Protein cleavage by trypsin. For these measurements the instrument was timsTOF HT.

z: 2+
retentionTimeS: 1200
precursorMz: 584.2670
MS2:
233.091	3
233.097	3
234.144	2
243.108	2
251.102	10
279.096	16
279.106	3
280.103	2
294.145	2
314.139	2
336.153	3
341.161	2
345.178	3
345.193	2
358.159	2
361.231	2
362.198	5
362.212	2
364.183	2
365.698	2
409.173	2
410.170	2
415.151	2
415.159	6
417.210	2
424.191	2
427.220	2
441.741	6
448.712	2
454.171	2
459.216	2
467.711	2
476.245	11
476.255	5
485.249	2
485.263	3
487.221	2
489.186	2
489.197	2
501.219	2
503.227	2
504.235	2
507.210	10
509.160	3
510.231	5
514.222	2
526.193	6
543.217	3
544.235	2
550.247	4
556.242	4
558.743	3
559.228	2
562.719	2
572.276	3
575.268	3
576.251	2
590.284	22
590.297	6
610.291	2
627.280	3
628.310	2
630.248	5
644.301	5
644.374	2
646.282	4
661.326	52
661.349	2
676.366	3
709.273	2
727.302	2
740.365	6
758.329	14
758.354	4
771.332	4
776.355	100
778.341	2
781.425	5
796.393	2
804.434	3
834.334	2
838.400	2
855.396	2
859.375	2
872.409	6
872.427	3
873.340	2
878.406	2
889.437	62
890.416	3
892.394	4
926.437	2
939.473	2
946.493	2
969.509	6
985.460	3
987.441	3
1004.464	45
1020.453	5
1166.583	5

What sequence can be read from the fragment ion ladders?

With a charge of 2+, the precursor at m/z 584.2670 amounts to 1166.519 Da as a neutral molecule.

Beginning at water plus a proton (19.018), read the y ions from the C-terminus:
y2 234.144: +215.126 = a gap that may be K + S (this step gives no order)
y3 362.198: +128.054 = Q
y4 476.245: +114.047 = N
y5 590.284: +114.039 = N
y6 661.326: +71.042 = A
y7 776.355: +115.029 = D
y8 889.437: +113.082 = L/I
y9 1004.464: +115.027 = D
The whole peptide (MH+) lies 163.06 above the last y ion, matching Y

Beginning at a proton (1.007), read the b ions from the N-terminus:
b2 279.096: +278.089 = a gap that may be D + Y, or M + M(+15.99) (this step gives no order)
b4 507.210: +228.114 = a gap that may be D + L/I, or E + V (this step gives no order)

These steps get as far as YDLDANNQ<215.126>, leaving the gaps open. I and L are not distinguished.

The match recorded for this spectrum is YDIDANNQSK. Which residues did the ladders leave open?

- SK: calculated 215.127, observed 215.126
Its calculated mass is 1166.520 Da, and the precursor gives 1166.519.

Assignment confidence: 99%
Annotation: 234.14 = y2, 243.11 = internal-NQ, 251.10 = a2, 279.10 = b2, 345.18 = y3-NH3, 362.20 = y3, 364.18 = a3, 415.16 = internal-DANN, 459.22 = y4-NH3, 476.25 = y4, 489.20 = b4-H2O, 507.21 = b4, 572.28 = y5-H2O, 575.27 = prec-H2O++, 590.28 = y5, 644.30 = y6-NH3, 661.33 = y6, 758.35 = y7-H2O, 776.36 = y7, 872.41 = y8-NH3, 889.44 = y8, 987.44 = y9-NH3, 1004.46 = y9